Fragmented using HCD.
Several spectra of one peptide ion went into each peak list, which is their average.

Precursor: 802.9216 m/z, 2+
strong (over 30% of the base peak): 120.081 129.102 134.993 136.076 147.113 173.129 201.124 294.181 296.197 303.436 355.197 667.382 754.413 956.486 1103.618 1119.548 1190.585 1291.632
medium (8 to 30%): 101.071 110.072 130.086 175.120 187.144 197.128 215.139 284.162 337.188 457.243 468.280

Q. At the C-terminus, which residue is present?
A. Lysine, symbol K.

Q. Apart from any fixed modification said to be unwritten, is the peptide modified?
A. Yes, this peptide carries oxidation on W7.

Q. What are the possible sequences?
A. LSITAYW[+15.9949]SPLYFK 99%

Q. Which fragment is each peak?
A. y1 = 147.113, y2 = 294.181, y3 = 457.243, y5 = 667.382, y6 = 754.413, y7 = 956.486, y8 = 1119.548, y9 = 1190.585, y10 = 1291.632, b2 = 201.124, y1-18 = 129.102, y1-17 = 130.086, b3-18 = 296.197, b5-18 = 468.280, a2 = 173.129, int(IT-28) = 187.144, int(IT-18) = 197.128, int(IT) = 215.139, imm(F) = 120.081, imm(Y) = 136.076

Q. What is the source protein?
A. MltA-interacting protein (mipA, P0A908), residues 78 to 90.

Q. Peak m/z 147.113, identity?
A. Peak m/z 147.113 -> y1: the last residue (K), charge 1+.

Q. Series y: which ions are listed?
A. y1, y2, y3, y5, y6, y7, y8, y9 and y10.

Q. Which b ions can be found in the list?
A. b2.